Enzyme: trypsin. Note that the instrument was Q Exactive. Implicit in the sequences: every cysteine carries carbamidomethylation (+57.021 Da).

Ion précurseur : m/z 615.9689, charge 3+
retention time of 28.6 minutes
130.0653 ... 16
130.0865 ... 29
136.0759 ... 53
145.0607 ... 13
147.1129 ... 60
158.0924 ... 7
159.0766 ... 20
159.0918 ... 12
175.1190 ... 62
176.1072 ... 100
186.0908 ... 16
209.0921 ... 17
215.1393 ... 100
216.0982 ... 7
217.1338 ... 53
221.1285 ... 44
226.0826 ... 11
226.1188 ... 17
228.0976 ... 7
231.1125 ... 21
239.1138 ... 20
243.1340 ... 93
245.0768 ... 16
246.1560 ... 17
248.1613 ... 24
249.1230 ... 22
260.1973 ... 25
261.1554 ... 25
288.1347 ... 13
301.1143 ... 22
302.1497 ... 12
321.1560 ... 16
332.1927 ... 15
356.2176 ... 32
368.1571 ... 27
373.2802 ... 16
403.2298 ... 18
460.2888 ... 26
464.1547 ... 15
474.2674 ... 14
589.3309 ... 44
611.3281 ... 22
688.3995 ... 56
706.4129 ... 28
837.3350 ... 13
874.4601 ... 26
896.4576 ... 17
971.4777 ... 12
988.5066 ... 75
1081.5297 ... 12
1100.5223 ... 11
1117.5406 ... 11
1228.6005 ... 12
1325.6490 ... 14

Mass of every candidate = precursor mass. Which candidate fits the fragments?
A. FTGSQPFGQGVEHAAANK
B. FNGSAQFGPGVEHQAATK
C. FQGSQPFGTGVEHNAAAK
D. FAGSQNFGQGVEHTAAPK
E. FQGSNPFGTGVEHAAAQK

Answer: A

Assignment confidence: 0.99
Marked peaks: 130.0865 (y1-NH3), 147.1129 (y1), 221.1285 (a2), 231.1125 (b2-H2O), 249.1230 (b2), 261.1554 (y2), 288.1347 (b3-H2O), 302.1497 (internal-PFG), 332.1927 (y3), 403.2298 (y4), 474.2674 (y5), 611.3281 (y6), 896.4576 (y9), 1081.5297 (y11), 1228.6005 (y12), 1325.6490 (y13)